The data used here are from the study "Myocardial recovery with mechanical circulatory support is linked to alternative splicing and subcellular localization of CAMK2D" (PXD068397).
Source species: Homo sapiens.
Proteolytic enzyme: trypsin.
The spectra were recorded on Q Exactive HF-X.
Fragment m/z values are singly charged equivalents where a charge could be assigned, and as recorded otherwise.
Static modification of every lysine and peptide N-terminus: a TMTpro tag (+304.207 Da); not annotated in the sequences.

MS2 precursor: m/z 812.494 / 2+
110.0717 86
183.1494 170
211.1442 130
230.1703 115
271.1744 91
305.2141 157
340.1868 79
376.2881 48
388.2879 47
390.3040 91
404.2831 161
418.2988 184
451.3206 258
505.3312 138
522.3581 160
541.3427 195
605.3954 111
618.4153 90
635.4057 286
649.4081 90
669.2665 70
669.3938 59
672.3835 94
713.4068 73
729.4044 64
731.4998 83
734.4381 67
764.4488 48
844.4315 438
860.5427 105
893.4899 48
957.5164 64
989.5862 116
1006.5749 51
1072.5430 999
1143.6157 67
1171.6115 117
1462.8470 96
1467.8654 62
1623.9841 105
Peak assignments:
- 451.32: y1+
- 635.41: y3+
- 764.45: y4+
- 893.49: y5+
- 1006.57: y6+
- 418.30: b1+
- 505.33: b2+
- 618.42: b3+
- 731.50: b4+
- 860.54: b5+
- 989.59: b6+
- 390.30: a1+
- 1623.98: prec+
- 305.21: intact tag
Rank 1: ISILEEPSK
Est. probability: 99%
Not ruled out: n/a
Mods: only the fixed ones
Share of listed intensity explained: 32%
Bond coverage: 7 of 8
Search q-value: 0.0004
Protein: SPATS2-like protein (SPATS2L, Q9NUQ6)
Position in protein: 134-142
Taxon: Homo sapiens
Neutral mass: 1622.973 Da
Stretches of unproven order: P7-S8